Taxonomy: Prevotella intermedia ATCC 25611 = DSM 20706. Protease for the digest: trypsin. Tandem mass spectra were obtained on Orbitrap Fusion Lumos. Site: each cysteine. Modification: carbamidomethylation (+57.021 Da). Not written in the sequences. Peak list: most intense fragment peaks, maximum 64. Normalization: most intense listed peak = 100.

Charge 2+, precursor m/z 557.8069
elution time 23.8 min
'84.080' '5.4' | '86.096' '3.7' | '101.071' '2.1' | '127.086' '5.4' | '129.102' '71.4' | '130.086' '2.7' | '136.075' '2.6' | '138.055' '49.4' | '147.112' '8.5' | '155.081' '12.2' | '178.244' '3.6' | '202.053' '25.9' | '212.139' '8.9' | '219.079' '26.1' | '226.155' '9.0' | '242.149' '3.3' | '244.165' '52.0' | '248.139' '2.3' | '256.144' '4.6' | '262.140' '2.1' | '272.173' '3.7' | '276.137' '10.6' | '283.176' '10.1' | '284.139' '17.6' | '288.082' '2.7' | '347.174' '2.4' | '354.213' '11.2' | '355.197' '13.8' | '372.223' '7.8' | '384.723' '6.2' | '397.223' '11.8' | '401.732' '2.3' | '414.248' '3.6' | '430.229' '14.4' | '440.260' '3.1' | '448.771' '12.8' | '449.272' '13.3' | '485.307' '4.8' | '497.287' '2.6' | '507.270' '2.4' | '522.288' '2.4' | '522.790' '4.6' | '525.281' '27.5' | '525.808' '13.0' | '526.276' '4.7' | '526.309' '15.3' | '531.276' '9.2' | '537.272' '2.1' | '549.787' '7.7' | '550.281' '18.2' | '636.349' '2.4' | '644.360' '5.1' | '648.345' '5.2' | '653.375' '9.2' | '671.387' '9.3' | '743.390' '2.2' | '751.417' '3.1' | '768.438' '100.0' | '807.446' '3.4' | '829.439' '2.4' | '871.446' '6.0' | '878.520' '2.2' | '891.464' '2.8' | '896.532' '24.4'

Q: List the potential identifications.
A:
1. AM(+15.99)KPWIQPK	99%

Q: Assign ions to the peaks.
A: 768.438 -> y6; 129.102 -> y1-H2O; 244.165 -> y2; 525.281 -> PWIQ internal; 219.079 -> b2; 896.532 -> y7; 526.309 -> precursor-CH4SO++ iso1; 355.197 -> y3-NH3; 449.272 -> y7++ iso1; 525.808 -> precursor-CH4SO++; 448.771 -> y7++; 155.081 -> b2-CH4SO; 397.223 -> PWI internal; 354.213 -> y3-H2O; 283.176 -> b3-CH4SO; 671.387 -> y5; 226.155 -> y2-H2O; 147.112 -> y1; 372.223 -> y3; 384.723 -> y6++; 871.446 -> b7; 84.080 -> imm. K-NH3; 485.307 -> y4; 86.096 -> imm. L/I; 807.446 -> b7-CH4SO; 440.260 -> y7-NH3++; 751.417 -> y6-NH3; 130.086 -> y1-NH3; 347.174 -> b3; 522.288 -> y8++; 743.390 -> b6; 101.071 -> imm. Q

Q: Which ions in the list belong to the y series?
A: y1, y2, y3, y4, y5, y6, y7 and y8.

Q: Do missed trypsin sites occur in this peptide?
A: None.

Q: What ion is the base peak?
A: The m/z 768.438 peak is y6, meaning the last 6 residues (PWIQPK), charge 1+.